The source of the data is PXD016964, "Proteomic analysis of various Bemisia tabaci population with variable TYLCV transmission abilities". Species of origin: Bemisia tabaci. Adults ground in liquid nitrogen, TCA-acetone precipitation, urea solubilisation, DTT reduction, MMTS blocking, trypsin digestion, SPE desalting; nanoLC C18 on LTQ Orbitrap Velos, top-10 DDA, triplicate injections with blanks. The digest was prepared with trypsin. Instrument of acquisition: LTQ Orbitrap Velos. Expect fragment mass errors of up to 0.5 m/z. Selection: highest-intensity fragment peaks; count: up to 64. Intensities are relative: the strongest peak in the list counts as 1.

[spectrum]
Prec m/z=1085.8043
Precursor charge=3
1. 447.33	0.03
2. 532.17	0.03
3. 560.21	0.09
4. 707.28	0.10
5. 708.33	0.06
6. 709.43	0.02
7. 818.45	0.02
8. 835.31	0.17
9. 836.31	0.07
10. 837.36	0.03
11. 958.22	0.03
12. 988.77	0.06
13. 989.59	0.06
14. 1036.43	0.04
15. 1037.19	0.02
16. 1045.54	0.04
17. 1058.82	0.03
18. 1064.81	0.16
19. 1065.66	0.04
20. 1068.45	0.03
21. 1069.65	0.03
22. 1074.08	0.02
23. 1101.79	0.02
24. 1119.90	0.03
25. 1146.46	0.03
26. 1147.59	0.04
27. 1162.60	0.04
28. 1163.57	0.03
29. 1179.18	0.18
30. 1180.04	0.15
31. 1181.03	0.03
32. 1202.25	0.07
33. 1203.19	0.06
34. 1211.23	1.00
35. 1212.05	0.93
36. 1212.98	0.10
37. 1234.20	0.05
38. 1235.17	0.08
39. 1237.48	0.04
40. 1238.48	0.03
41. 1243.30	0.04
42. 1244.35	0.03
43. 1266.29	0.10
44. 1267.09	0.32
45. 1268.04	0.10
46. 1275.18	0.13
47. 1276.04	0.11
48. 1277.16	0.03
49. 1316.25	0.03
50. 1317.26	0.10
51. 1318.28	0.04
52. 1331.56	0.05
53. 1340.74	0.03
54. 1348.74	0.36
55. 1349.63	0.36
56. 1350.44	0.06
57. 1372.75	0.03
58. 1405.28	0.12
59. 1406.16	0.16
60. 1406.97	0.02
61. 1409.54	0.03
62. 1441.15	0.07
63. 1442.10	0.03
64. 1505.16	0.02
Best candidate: C(mmts)PEALFQPSFLGM(ox)ESC(mmts)GIHETVYNSIM(ox)K - high, 90%
Theoretical neutral mass: 3254.3925 Da | Intensity explained: 37% | Cleavages seen: 9 of 27 | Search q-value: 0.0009 | Residues whose order the peaks leave open: C1-P2, E3-A4, S9-F10, L11-I18, H19-V22, Y23-K28
What each peak is: y21++ 1211.23 | y23++ 1348.74 | b7 835.31 | y22++ 1275.18 | y24++ 1405.28 | b6 707.28 | y22-H2O++ 1266.29 | b5 560.21 | b7 isotope 836.31 | b6 isotope 708.33 | y18++ 1045.54 | y20++ 1162.60 | b22++ 1243.30 | y10 1237.48 | y10 isotope 1238.48 | y26++ 1505.16